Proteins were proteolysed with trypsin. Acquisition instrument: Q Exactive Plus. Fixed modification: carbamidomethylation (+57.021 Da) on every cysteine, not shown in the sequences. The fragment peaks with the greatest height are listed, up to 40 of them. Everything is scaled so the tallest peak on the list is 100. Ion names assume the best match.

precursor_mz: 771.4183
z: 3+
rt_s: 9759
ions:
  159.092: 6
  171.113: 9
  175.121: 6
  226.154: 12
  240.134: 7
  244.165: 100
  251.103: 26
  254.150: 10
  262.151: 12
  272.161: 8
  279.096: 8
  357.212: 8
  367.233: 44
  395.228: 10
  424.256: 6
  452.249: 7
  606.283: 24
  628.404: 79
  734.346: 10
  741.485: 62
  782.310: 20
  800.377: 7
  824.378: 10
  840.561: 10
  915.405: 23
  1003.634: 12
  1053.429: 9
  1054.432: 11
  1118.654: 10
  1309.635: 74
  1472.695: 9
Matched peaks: 244.165 -> y2+, 628.404 -> y6+, 741.485 -> y7+, 840.561 -> y8+, 1003.634 -> y9+, 1118.654 -> y10+, 395.228 -> b4+, 452.249 -> b5+, 824.378 -> b8+, 1309.635 -> b12+, 1472.695 -> b13+, 226.154 -> y2-H2O+, 254.150 -> a3+, 367.233 -> a4+, 424.256 -> a5+, 171.113 -> int GL, 251.103 -> int DY-CO, 272.161 -> int GLT, 279.096 -> int DY, 357.212 -> int KLD
Candidate: (-17.03)-QGLLGENEEKLDYVLGLTLPK, 90%
PTMs: cyclisation to pyroglutamate on the N-terminus
Elemental formula: C105H170N24O34
Calculated mass: 2311.2311 Da
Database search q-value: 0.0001
Organism: Plasmodium berghei
Measured neutral mass: 2311.233 Da